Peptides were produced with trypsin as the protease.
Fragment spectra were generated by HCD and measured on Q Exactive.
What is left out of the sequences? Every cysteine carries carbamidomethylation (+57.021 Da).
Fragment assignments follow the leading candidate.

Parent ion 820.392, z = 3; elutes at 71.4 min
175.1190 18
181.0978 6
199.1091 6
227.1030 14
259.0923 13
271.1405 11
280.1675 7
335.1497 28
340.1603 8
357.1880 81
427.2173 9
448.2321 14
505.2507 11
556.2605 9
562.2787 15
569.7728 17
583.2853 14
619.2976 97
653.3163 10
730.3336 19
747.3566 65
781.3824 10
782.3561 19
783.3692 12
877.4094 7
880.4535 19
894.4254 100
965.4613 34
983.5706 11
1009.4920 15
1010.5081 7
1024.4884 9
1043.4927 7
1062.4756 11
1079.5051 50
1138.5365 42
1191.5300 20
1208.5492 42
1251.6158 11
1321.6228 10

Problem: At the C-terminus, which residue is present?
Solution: Arginine, written R.

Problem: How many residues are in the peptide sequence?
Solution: 20 residues long.

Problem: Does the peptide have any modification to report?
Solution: Yes. Modification list: a diglycine remnant of ubiquitin on K2.

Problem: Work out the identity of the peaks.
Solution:
- 894.4254: y(7)
- 619.2976: y(5)
- 357.1880: b(2)
- 747.3566: y(6)
- 1079.5051: y(9)
- 1208.5492: y(10)
- 1138.5365: b(9)
- 965.4613: y(8)
- 335.1497: y(2)
- 1191.5300: y(10)-NH3
- 880.4535: b(7)
- 730.3336: y(6)-NH3
- 175.1190: y(1)
- 569.7728: b(9)^2+
- 562.2787: y(4)
- 1009.4920: b(8)
- 227.1030: int(PE)
- 583.2853: b(4)
- 448.2321: y(3)
- 259.0923: int(EE)
- 783.3692: b(13)^2+
- 1251.6158: b(10)
- 1062.4756: y(9)-NH3
- 505.2507: b(8)^2+
- 1321.6228: y(11)
- 781.3824: b(6)
- 653.3163: int(PEPTVE)
- 556.2605: int(PTVEE)
- 427.2173: int(EPTV)
- 340.1603: b(2)-NH3
- 181.0978: int(PT-H2O)
- 199.1091: int(PT)

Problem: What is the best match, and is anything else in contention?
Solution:
1. NK[GG]PEPTVEEIENAFQGNLCR	99%

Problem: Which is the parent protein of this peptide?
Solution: Xanthine dehydrogenase/oxidase (Xdh, Q00519), residues 132 to 151.

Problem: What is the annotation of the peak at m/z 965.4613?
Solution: The identity of the m/z 965.4613 peak is y(8): the last 8 residues (AFQGNLCR), charge 1+.

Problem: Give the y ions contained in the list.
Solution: y1, y2, y3, y4, y5, y6, y7, y8, y9, y10 and y11.